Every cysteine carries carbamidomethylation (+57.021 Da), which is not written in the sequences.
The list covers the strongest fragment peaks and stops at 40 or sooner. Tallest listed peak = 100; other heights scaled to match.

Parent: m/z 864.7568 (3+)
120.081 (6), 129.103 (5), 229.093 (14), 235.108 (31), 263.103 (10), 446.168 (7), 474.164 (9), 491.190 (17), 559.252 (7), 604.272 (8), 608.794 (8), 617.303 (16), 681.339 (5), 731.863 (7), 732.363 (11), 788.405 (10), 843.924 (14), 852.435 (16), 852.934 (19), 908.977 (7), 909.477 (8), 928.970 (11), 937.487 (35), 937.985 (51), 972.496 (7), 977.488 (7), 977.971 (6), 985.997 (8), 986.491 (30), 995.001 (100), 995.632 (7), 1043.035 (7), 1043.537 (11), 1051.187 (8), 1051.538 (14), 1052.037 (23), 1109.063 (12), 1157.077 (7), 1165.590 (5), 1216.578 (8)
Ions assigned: {"y12++": 617.303, "y13++ +Q": 681.339, "y14++ +T": 731.863, "y15++ +L": 788.405, "y16++ +Q": 852.435, "y17++ +L": 908.977, "y18++ +G": 937.487, "y19++ +N[+0.9840]": 995.001, "y20++ +I": 1051.538, "y22++ +NN": 1165.590, "b2 +DF": 263.103, "b4 +NN": 491.190, "b5 +I": 604.272, "y12-NH3": 1216.578, "y12-NH3++": 608.794, "y16-NH3++": 843.924, "y18-NH3++": 928.970, "y19-H2O++": 985.997, "y19-NH3++": 986.491, "y20-NH3++": 1043.035, "y22-NH3++": 1157.077, "b4-NH3": 474.164, "a2": 235.108, "int NN": 229.093, "immonium F": 120.081, "y14++ isotope": 732.363, "y16++ isotope": 852.934, "y17++ isotope": 909.477, "y18++ isotope": 937.985, "y20-NH3++ isotope": 1043.537, "y20++ isotope": 1052.037}
Best candidate: DFNNIN[+0.9840]GLQLTQPATQGGYGGRRN
How sure: good, 90%
Mods: deamidation on N6
Elemental formula: C109H170N36O38
Calculated mass: 2591.2477 Da
Error: +0.3 ppm
Organism: Trichoplusia ni
Precursor neutral mass: 2591.249 Da
Order not fixed by the main ion series: D1-F2, P13-N24

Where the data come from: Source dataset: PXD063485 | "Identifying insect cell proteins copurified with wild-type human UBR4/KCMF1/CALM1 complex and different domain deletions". Biological source: Trichoplusia ni. For digestion, Asp-N was used. The peptide ions were fragmented by HCD; the mass spectrometer was Orbitrap Exploris 480.